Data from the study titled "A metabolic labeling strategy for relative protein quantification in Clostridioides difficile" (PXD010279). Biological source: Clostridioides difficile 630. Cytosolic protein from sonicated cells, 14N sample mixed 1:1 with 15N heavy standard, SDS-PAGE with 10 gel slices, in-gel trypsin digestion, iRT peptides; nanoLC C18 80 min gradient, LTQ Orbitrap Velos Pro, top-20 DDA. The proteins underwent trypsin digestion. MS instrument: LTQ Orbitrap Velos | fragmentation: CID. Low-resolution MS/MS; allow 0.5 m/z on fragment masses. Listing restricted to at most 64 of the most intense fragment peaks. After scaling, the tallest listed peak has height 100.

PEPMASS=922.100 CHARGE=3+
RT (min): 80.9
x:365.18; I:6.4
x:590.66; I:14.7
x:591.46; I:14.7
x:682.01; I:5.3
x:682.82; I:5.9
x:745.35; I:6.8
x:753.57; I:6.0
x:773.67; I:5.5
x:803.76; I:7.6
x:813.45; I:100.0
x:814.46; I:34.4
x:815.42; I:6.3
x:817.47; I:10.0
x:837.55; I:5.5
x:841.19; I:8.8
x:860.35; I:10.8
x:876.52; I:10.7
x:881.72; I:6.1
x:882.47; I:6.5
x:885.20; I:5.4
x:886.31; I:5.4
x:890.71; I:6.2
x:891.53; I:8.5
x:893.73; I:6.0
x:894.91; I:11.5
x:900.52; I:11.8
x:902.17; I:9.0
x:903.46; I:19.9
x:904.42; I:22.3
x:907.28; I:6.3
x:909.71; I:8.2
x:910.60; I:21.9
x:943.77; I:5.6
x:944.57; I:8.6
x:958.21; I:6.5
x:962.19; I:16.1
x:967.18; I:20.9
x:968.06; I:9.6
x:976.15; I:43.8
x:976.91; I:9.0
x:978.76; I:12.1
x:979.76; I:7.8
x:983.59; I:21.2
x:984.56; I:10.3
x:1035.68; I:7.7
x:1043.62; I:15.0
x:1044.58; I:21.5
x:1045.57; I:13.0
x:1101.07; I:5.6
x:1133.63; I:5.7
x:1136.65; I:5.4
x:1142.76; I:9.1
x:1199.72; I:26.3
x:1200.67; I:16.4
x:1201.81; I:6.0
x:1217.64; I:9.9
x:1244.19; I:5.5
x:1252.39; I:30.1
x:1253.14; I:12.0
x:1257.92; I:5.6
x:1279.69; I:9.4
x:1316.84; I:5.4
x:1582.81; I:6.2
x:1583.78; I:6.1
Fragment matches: 813.45 is y8, 983.59 is y10 +GL, 1217.64 is y12 +SF, 978.76 is y18++, 1035.68 is y19++ +L, 1252.39 is y23++, 1316.84 is y24++ +E, 944.57 is b8, 817.47 is b14++, 976.15 is b17++ +FGL, 967.18 is b17-H2O++, 910.60 is y17++ or b16-H2O++, 814.46 is y8 13C, 984.56 is y10 13C
Best candidate: MEGYNVLHPM[Oxidation]GWDSFGLPAENAAIK as its M+1 isotope
Certainty: 85%
Could also be: none of these (prob. 15%)
PTMs: oxidation on M10; Formula: C124H183N31O37S2; Intensity explained: 42%; Bonds covered: 9 of 24; Residues whose order the peaks leave open: G3-V6, P9-D13, G16-L17, P18-K25